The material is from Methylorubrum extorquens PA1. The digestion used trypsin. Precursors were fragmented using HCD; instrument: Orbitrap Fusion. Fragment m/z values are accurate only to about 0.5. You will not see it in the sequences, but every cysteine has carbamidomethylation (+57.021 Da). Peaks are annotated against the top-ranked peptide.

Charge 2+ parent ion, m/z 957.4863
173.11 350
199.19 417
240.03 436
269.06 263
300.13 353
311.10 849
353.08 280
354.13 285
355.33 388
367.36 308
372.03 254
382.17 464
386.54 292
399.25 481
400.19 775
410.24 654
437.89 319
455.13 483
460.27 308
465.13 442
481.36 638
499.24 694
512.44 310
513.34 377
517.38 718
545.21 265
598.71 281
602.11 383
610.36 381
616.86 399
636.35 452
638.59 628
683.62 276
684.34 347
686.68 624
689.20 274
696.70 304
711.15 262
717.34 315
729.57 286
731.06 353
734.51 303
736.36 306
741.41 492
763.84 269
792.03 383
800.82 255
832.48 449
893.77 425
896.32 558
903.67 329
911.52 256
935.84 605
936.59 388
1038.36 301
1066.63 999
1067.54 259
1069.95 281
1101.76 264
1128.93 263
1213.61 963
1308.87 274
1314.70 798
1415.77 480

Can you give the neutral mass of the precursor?
Using (m/z − 1.00728) × 2, the mass is 1912.958 Da.

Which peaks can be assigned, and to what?
460.27 is y4; 717.34 is y7 +DAA; 832.48 is y8 +D; 903.67 is y9 +A; 1066.63 is y10 +Y; 1213.61 is y11 +F; 1314.70 is y12 +T; 1415.77 is y13 +T; 893.77 is y17²⁺; 400.19 is b5; 499.24 is b6 +V; 269.06 is b4-H2O; 481.36 is b6-H2O; 1067.54 is y10 isotope

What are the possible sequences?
{"AGASLVTTFYADDAATLAR": "almost certain"}

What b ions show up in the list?
b5 and b6.

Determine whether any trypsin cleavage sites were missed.
No missed cleavages.